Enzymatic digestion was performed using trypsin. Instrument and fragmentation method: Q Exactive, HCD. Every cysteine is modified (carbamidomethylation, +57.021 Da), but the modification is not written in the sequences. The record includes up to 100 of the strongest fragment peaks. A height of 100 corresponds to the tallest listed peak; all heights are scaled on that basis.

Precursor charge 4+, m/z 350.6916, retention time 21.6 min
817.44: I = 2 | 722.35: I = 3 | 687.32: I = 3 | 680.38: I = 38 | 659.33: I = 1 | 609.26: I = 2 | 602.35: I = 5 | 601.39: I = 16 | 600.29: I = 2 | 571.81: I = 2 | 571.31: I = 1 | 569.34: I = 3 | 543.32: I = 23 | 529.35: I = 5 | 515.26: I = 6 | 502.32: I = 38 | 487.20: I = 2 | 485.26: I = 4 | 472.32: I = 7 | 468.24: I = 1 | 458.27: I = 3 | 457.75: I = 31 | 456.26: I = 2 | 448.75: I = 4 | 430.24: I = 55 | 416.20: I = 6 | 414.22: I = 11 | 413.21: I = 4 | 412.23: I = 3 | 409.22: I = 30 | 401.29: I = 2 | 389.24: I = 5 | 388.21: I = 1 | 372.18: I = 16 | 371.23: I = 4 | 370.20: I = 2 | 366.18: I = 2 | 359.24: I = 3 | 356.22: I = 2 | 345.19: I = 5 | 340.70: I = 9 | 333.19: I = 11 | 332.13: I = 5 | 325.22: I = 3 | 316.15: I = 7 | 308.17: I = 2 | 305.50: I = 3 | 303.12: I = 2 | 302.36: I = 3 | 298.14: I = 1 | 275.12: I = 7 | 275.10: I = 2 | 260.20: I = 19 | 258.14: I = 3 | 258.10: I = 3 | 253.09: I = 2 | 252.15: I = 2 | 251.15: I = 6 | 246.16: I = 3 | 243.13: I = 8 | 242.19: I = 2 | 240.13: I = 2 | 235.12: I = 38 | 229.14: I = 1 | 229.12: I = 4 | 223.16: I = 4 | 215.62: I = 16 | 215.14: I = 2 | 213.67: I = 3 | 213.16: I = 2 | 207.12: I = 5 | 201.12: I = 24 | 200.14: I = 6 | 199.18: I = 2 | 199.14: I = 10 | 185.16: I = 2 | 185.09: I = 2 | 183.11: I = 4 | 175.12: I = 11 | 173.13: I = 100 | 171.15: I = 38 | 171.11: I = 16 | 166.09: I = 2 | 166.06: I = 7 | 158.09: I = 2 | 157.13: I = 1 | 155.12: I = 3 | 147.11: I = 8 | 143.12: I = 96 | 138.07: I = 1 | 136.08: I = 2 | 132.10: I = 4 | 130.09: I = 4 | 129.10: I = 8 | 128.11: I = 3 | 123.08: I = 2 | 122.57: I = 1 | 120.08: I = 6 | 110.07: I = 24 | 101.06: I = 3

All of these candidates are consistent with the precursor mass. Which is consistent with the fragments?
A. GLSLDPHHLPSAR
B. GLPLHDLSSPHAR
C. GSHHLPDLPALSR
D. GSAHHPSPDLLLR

Answer: A

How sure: 99%
Ions assigned:
173.13  internal-LS-CO
143.12  a2
430.24  y4
235.12  internal-PH
680.38  y6
457.75  y8++
409.22  y7++
201.12  internal-LS
110.07  imm H
543.32  y5
372.18  internal-PHH
171.11  b2
215.62  y4++
333.19  y3
175.12  y1
340.70  y6++
275.12  internal-HH
316.15  internal-SLD
251.15  internal-HL
515.26  y9++
207.12  internal-PH-CO
485.26  internal-PHHL
448.75  y8-H2O++
229.12  internal-LD
413.21  y4-NH3
371.23  b4
223.16  internal-HL-CO
183.11  internal-LS-H2O
246.16  y2
305.50  y8+++
258.14  b3
412.23  y4-H2O
817.44  y7
487.20  internal-DPHH
158.09  y1-NH3
240.13  b3-H2O
185.09  internal-PS
571.81  y10++
298.14  internal-SLD-H2O
388.21  internal-HHL
468.24  b5-H2O